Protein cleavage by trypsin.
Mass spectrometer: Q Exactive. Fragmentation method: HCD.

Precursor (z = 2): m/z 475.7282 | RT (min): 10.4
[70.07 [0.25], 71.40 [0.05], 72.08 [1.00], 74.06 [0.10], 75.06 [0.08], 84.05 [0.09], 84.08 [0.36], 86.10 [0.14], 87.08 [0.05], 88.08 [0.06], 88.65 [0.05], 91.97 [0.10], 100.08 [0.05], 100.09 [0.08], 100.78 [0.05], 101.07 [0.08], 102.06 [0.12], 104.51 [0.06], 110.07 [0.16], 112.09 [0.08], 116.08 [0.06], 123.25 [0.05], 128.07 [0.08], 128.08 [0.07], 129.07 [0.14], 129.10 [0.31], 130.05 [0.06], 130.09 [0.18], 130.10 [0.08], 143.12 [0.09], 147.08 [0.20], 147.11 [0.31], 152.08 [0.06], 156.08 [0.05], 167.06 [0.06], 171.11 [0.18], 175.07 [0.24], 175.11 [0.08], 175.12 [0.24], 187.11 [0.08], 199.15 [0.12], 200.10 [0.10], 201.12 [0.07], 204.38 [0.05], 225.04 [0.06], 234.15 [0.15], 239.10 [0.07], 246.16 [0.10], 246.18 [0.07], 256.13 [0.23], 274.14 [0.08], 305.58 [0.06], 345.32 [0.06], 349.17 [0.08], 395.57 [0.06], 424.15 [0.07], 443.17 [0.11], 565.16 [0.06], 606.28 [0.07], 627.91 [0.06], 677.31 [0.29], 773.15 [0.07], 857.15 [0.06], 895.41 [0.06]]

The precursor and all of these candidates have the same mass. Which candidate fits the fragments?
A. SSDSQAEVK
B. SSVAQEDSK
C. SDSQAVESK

Choice B, SSVAQEDSK. b and y ion matches: 3 for A, 7 for B and 2 for C.

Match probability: 0.99
Ions assigned:
72.08,immonium V
84.05,immonium E-H2O
84.08,immonium K-NH3
101.07,immonium Q
102.06,immonium E
129.10,y1-H2O
130.09,y1-NH3
147.08,a2
147.11,y1
175.07,b2
234.15,y2
256.13,b3-H2O
274.14,b3
349.17,y3
606.28,y5
677.31,y6